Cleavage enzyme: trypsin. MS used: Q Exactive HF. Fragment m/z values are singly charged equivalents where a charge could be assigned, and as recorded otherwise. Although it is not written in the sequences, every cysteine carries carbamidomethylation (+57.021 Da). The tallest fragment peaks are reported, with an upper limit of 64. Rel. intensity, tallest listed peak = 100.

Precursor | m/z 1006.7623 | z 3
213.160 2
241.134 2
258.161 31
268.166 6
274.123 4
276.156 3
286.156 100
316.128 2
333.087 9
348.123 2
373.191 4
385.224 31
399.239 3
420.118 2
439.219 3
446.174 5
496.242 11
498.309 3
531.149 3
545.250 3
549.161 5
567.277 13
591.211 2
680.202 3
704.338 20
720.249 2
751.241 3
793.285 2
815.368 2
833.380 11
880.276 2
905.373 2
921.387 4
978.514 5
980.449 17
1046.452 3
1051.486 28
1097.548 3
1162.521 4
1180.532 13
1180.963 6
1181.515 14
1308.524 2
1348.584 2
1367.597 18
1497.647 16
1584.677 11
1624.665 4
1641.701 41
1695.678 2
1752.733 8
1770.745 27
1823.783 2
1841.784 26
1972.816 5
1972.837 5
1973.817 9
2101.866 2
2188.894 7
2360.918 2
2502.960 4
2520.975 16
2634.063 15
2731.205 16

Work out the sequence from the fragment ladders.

The precursor at m/z 1006.7623 with charge 3+ has a neutral mass of 3017.265 Da.

y series, reading in from the C-terminus, initial value water plus a proton (19.018):
y2 276.156: +257.138 = a mass that would fit E + K, or R + T
y3 439.219: +163.063 = Y
y4 496.242: +57.023 = G
y5 567.277: +71.035 = A
y6 704.338: +137.061 = H
y7 833.380: +129.042 = E
y8 980.449: +147.069 = F
y9 1051.486: +71.037 = A
y10 1180.532: +129.046 = E
y12 1497.647: +317.115 = a mass that would fit M + W
y13 1584.677: +87.030 = S
y14 1641.701: +57.024 = G
y15 1770.745: +129.044 = E
y16 1841.784: +71.039 = A
y17 1972.816: +131.032 = M
y18 2101.866: +129.050 = E
y19 2188.894: +87.028 = S
y ion 2520.975: +332.081 = a gap that this step does not resolve
y ion 2634.063: +113.088 = L/I
Between the last y ion and the whole peptide (MH+): 384.21 = a gap that this step does not resolve

b ladder from the N-terminus, baseline proton = 1.007:
b2 286.156: +285.149 = a mass that would fit E + R, or V + W
b3 385.224: +99.068 = V
b4 498.309: +113.085 = L/I

Sequence with mass gaps: [285.149]VL[332.081]SEMAEGS[317.115]EAFEHAGY[257.138]. Read L as L or I.

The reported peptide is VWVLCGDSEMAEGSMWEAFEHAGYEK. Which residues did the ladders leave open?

The gap of 285.149 is VW, calculated 285.148.
The gap of 332.081 is C[+57.0215]GD, calculated 332.079.
The gap of 317.115 is MW, calculated 317.120.
The gap of 257.138 is EK, calculated 257.138.
The peptide's calculated mass is 3017.267 Da.

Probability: 99%
Peak annotations:
276.156	y2
439.219	y3
496.242	y4
567.277	y5
704.338	y6
833.380	y7
980.449	y8
1051.486	y9
1180.532	y10
1497.647	y12
1584.677	y13
1641.701	y14
1770.745	y15
1841.784	y16
921.387	y16²⁺
1972.816	y17
2101.866	y18
2188.894	y19
2520.975	y22
2634.063	y23
286.156	b2
385.224	b3
498.309	b4
815.368	y7-H2O
1162.521	y10-H2O
1624.665	y14-NH3
1752.733	y15-H2O
1823.783	y16-H2O
2502.960	y22-H2O
1308.524	y23-H2O²⁺
258.161	a2
213.160	int VL
274.123	int LC
316.128	int WE
333.087	int CGD
348.123	int SEM
373.191	int VLC
399.239	int WVL
420.118	int CGDS
446.174	int LCGD
1973.817	y17+i